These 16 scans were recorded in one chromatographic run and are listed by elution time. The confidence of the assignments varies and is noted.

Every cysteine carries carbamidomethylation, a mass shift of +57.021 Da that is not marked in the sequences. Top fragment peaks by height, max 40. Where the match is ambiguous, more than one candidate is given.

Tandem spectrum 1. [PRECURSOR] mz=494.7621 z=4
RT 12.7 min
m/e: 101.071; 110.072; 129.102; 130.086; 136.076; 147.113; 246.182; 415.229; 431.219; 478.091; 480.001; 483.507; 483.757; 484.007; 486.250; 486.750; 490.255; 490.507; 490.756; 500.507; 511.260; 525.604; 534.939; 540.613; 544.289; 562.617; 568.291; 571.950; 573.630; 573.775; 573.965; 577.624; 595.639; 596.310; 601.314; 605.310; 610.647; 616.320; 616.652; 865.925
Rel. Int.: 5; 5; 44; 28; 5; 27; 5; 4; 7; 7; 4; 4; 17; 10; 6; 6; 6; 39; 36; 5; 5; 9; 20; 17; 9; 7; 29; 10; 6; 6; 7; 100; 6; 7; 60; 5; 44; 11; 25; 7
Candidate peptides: not identified

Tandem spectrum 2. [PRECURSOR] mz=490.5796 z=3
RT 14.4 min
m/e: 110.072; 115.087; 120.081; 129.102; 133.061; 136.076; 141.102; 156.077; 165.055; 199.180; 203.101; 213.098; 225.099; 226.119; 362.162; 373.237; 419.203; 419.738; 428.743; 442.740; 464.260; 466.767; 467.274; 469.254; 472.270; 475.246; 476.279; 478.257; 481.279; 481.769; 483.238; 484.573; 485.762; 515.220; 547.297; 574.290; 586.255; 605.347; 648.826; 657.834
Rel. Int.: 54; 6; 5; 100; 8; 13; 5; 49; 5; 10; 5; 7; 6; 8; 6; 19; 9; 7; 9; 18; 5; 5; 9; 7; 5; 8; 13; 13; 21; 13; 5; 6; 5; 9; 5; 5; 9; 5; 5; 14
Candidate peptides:
- RFDKLSHASSGAGH: 99%
Modifications: none | Theoretical neutral mass: 1468.7171 Da | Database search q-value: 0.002
Peak assignments: 110.07 imm H | 120.08 imm F | 156.08 y(1) | 213.10 y(2) | 225.10 SH internal | 362.16 y(8)^2 | 419.20 b(3) | 442.74 b(7)^2 | 469.25 b(8)-H2O^2 | 478.26 b(8)^2 | 484.57 precursor-H2O^3 | 515.22 y(6) | 547.30 b(4) | 586.26 y(7) | 648.83 b(13)-H2O^2 | 657.83 b(13)^2

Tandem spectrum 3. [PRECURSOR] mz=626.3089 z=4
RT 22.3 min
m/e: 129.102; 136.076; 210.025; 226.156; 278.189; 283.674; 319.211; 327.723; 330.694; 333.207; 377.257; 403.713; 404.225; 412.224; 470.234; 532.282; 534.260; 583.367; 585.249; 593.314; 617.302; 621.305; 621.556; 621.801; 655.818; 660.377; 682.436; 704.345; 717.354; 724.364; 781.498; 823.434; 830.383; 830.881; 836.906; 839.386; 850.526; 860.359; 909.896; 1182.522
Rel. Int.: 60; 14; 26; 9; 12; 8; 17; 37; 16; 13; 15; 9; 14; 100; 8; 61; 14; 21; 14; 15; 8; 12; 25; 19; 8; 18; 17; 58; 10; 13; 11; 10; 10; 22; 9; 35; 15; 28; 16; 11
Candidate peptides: not identified

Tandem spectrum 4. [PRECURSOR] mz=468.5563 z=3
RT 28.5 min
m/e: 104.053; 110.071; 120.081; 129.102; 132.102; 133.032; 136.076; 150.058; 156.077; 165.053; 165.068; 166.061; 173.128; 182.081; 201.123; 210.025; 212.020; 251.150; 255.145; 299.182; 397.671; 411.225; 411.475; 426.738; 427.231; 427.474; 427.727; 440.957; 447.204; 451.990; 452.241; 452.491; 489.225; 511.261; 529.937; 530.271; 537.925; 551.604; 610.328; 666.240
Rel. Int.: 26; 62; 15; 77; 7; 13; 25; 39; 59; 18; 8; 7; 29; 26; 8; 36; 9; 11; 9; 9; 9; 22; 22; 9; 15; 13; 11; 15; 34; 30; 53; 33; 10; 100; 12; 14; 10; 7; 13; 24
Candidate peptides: no peptide assigned

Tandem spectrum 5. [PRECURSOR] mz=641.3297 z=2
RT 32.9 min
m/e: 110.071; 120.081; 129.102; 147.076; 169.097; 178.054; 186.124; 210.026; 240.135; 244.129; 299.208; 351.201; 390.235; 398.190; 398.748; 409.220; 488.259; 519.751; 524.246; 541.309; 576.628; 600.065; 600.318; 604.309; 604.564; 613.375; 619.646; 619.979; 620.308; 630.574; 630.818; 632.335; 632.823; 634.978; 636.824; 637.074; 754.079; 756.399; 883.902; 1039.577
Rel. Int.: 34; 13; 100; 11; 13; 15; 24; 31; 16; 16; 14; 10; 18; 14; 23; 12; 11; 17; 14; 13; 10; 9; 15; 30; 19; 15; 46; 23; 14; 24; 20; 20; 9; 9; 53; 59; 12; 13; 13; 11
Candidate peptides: unknown

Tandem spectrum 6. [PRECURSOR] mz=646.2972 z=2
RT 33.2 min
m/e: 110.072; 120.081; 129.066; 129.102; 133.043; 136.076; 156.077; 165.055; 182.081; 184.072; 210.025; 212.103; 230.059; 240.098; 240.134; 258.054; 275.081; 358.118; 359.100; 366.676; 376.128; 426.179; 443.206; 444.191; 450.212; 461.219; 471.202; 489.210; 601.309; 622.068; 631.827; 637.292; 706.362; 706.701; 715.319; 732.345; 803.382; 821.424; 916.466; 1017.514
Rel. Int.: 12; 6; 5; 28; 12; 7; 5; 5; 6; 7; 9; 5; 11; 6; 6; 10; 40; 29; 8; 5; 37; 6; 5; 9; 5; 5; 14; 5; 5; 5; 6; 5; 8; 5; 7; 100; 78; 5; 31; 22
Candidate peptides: none found

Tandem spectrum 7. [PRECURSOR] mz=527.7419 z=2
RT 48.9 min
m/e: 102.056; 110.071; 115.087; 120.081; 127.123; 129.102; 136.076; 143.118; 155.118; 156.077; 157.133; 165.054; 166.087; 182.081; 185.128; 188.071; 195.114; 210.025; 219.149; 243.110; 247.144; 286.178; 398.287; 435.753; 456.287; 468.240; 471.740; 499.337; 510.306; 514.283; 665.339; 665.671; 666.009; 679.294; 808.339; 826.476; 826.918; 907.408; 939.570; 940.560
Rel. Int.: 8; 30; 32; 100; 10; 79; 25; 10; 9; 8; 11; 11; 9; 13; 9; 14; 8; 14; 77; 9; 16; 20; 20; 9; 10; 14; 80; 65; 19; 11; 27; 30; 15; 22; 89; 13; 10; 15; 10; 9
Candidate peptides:
- FVEGRCTW: 80%
Peak assignments: 102.06 imm E | 120.08 imm F | 219.15 a(2) | 247.14 b(2) | 679.29 y(5) | 808.34 y(6) | 907.41 y(7)

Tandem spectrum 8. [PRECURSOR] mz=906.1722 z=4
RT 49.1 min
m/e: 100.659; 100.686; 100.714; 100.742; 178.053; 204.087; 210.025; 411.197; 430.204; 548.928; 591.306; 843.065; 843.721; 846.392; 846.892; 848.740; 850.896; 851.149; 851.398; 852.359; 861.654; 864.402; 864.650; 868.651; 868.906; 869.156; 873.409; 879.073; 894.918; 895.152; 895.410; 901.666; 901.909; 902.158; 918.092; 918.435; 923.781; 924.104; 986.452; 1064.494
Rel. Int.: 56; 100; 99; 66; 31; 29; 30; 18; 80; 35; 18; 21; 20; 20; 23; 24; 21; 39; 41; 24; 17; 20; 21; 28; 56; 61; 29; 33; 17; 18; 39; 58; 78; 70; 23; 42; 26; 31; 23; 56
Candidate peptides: unidentified

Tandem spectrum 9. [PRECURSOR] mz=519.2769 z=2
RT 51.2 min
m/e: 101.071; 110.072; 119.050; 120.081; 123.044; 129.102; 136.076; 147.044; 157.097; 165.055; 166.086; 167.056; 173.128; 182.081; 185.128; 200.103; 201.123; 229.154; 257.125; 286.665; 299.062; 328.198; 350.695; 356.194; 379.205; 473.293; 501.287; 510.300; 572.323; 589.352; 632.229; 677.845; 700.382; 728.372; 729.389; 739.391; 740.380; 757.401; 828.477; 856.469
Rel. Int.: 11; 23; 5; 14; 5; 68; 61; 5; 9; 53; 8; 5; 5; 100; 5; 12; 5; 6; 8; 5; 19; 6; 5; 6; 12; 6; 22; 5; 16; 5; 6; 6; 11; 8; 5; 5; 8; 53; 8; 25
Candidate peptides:
- KMAGIAQGVY: 95%
Modifications: none | Theoretical neutral mass: 1036.5376 Da | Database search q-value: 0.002
Peak assignments: 101.07 imm Q | 129.10 GV-CO internal | 136.08 imm Y | 157.10 GV internal | 182.08 y(1) | 185.13 IA internal | 200.10 AQ internal | 257.13 AQG internal | 286.67 b(6)^2 | 350.70 b(7)^2 | 356.19 AQGV internal | 379.21 b(8)^2 | 473.29 a(5) | 501.29 b(5) | 572.32 b(6) | 700.38 b(7) | 739.39 b(8)-H2O | 740.38 b(8)-NH3 | 757.40 b(8) | 828.48 a(9) | 856.47 b(9)

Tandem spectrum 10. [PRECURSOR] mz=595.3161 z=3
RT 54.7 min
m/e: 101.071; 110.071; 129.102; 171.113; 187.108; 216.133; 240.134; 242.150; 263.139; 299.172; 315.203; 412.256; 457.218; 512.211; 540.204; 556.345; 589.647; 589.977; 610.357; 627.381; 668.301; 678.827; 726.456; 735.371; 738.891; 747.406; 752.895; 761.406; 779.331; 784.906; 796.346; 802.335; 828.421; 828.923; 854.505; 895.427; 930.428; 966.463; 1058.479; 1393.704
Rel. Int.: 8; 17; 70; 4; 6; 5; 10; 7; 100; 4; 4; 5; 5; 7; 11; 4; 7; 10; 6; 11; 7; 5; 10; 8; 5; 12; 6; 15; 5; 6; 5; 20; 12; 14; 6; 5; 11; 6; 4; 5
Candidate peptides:
- KSVIQAVQKSEEGHPF: 60%
- KSVLQAVQKTDEGHPF: 40%
More than one sequence is compatible with the scan.
Peak assignments, assuming the first: 101.07 imm Q | 110.07 imm H | 171.11 AV internal | 187.11 SV internal | 216.13 b(2) | 242.15 IQ internal | 263.14 y(2) | 299.17 QAV internal | 315.20 b(3) | 412.26 VIQA internal | 457.22 y(4) | 556.35 b(5) | 589.65 precursor-NH3^3 | 589.98 precursor-NH3^3 M+1 | 610.36 b(6)-NH3 | 627.38 b(6) | 678.83 y(12)^2 | 726.46 b(7) | 735.37 y(13)^2 | 752.90 b(14)-NH3^2 | 761.41 b(14)^2 | 784.91 y(14)^2 | 802.34 y(7) | 828.42 y(15)^2 | 828.92 y(15)^2 M+1 | 854.51 b(8) | 930.43 y(8) | 1058.48 y(9)

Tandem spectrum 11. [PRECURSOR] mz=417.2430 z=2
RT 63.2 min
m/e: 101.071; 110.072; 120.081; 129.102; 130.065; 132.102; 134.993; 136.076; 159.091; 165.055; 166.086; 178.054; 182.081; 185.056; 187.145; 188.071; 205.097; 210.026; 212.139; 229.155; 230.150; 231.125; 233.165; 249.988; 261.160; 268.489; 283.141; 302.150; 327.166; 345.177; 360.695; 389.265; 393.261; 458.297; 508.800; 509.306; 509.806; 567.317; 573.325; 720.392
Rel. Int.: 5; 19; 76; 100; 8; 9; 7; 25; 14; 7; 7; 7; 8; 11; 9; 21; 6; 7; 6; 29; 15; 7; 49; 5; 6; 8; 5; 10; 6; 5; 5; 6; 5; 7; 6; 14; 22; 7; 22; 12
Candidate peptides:
- LFDTKPL: 90%
Modifications: none | Theoretical neutral mass: 832.4695 Da | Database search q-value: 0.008
Peak assignments: 120.08 imm F | 132.10 y(1) | 229.16 y(2) | 233.17 a(2) | 261.16 b(2) | 327.17 DTK-H2O internal | 345.18 DTK internal | 458.30 y(4) | 573.33 y(5) | 720.39 y(6)

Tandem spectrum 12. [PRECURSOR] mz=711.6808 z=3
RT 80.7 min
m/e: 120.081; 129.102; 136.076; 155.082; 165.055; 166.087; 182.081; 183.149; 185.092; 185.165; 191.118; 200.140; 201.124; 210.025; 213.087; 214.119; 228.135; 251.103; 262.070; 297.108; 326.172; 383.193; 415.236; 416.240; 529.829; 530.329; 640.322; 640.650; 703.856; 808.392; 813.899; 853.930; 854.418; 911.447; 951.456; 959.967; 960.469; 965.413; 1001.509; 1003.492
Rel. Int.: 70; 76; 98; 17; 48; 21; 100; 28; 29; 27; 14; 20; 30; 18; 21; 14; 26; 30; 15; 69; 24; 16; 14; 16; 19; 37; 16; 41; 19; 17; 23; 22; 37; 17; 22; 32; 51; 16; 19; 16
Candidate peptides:
- (ac)-AASKVKQDMPPPGGYGPIDY: 90%
Modifications: acetylation on the N-terminus | Theoretical neutral mass: 2132.0248 Da | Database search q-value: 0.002
Peak assignments: 136.08 imm Y | 182.08 y(1) | 185.09 b(2) | 297.11 y(2) | 326.17 PID internal | 383.19 b(4)-NH3 | 703.86 b(14)^2 | 813.90 b(16)^2 | 1001.51 b(9)

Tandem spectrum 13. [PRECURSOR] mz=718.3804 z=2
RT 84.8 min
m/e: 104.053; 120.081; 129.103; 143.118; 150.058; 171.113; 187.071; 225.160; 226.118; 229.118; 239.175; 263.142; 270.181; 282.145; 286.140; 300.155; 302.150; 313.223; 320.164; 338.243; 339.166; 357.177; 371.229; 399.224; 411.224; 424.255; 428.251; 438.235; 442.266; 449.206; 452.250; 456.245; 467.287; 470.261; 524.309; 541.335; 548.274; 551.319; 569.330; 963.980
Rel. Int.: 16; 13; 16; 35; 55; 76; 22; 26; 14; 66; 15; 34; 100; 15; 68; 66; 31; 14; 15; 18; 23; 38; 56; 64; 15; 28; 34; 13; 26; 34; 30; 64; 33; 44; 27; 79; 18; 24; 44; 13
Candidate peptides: no peptide assigned

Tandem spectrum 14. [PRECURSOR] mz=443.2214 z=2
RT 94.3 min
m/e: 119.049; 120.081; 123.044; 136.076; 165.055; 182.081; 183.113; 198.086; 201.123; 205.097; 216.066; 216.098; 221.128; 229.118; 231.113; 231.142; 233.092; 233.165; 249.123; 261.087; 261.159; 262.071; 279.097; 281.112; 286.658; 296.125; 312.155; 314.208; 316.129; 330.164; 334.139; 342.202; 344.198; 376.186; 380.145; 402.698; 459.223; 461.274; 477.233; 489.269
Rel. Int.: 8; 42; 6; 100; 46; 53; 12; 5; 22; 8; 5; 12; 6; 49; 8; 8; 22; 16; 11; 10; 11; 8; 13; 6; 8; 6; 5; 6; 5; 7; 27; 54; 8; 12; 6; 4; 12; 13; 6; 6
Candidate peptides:
- LDLFTNY: 80%
Peak assignments: 120.08 imm F | 136.08 imm Y | 182.08 y(1) | 198.09 TN-H2O internal | 201.12 a(2) | 216.10 TN internal | 221.13 FT-CO internal | 229.12 b(2) | 231.11 FT-H2O internal | 233.17 LF-CO internal | 249.12 FT internal | 261.16 LF internal | 279.10 y(2)-NH3 | 296.13 y(2) | 314.21 a(3) | 342.20 b(3) | 376.19 DLF internal | 380.15 y(3)-NH3 | 461.27 a(4) | 477.23 DLFT internal | 489.27 b(4)

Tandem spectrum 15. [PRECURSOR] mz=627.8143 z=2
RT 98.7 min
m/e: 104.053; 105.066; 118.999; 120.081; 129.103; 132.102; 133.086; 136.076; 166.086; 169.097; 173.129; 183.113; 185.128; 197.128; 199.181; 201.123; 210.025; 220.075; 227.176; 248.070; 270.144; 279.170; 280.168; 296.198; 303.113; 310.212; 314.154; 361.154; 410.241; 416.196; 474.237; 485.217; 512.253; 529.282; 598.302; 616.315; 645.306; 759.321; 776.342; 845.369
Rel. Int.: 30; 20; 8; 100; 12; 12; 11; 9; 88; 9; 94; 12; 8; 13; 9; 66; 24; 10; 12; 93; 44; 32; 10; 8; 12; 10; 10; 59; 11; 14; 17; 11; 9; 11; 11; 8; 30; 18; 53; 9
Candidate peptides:
- SCIIGNMISLF: 98%
Modifications: only the fixed ones | Theoretical neutral mass: 1253.6148 Da | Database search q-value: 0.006
Peak assignments: 104.05 imm M | 120.08 imm F | 166.09 y(1) | 173.13 IS-CO internal | 183.11 IS-H2O internal | 199.18 II-CO internal | 201.12 IS internal | 220.08 a(2) | 227.18 II internal | 248.07 b(2) | 279.17 y(2) | 303.11 GNM internal | 361.15 b(3) | 416.20 IGNM internal | 474.24 b(4) | 645.31 b(6) | 759.32 b(7)-NH3 | 776.34 b(7)

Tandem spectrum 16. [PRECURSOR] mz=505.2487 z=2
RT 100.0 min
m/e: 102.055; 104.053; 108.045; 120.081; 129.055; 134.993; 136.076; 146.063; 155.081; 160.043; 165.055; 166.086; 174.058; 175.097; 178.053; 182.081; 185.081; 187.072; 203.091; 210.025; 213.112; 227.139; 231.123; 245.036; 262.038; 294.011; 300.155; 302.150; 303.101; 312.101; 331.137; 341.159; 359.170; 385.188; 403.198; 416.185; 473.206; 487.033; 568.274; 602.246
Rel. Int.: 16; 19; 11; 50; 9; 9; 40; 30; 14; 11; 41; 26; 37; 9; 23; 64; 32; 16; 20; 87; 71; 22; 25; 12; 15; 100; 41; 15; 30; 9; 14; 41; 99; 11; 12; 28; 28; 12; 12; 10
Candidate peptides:
- (ac)-MELGELLY: 95%
Modifications: acetylation on the N-terminus | Theoretical neutral mass: 1008.4838 Da | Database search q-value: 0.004
Peak assignments: 102.06 imm E | 104.05 imm M | 136.08 imm Y | 146.06 a(1) | 174.06 b(1) | 182.08 y(1) | 300.16 ELG internal | 303.10 b(2) | 416.19 b(3) | 473.21 b(4) | 602.25 b(5)

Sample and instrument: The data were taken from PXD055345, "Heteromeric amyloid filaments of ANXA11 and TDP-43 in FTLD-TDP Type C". Species sampled: Homo sapiens. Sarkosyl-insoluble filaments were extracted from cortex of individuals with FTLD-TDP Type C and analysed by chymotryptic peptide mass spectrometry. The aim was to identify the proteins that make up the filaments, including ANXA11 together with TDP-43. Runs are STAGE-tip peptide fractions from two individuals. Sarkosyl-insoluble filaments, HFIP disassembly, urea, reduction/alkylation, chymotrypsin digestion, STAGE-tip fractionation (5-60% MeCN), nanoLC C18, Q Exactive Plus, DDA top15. The sample: material: prefrontal cortex, sarkosyl-insoluble filament extract; clinical group: FTLD-TDP type C; extract: sarkosyl-insoluble, chymotrypsin digest; fraction: 3. The protease here was chymotrypsin. The instrument in this experiment was Q Exactive Plus; ions were fragmented by HCD.